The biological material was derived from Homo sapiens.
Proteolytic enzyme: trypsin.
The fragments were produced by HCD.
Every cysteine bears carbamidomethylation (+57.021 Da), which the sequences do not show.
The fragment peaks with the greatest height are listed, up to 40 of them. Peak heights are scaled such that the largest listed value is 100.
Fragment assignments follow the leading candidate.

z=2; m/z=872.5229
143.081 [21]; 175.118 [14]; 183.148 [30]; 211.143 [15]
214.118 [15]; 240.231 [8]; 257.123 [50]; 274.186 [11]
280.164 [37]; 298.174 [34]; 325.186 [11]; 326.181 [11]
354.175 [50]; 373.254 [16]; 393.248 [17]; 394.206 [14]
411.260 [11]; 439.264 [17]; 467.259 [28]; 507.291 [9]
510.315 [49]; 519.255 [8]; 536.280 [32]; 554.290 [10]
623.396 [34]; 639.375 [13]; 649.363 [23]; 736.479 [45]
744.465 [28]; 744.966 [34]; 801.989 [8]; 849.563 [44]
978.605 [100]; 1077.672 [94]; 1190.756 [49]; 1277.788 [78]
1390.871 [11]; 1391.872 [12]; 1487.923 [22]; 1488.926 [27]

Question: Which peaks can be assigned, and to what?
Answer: y(8) at 978.605, y(9) at 1077.672, y(11) at 1277.788, b(2) at 257.123, b(3) at 354.175, y(10) at 1190.756, y(4) at 510.315, y(6) at 736.479, y(7) at 849.563, int(PLS-H2O) at 280.164, y(13) 2+ iso1 at 744.966, y(5) at 623.396, int(PLS) at 298.174, b(5)-H2O at 536.280, int(PL-CO) at 183.148, y(13) 2+ at 744.465, b(4) at 467.259, y(13) iso1 at 1488.926, b(6)-H2O at 649.363, y(13) at 1487.923, b(1) at 143.081, a(4) at 439.264, y(3) at 373.254, int(PL) at 211.143, y(1) at 175.118, y(12) iso1 at 1391.872, y(2) at 274.186, y(12) at 1390.871, int(NPL) at 325.186, int(PLSL) at 411.260, a(3) at 326.181, b(5) at 554.290

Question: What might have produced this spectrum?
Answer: [Carbamyl]-VNPLSLVEIILHVVR
Probability correct: 99%
Other contenders: none

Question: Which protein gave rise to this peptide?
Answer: 26S proteasome non-ATPase regulatory subunit 13 (PSMD13, Q9UNM6), residues 71 to 85.

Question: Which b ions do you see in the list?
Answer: b1, b2, b3, b4 and b5.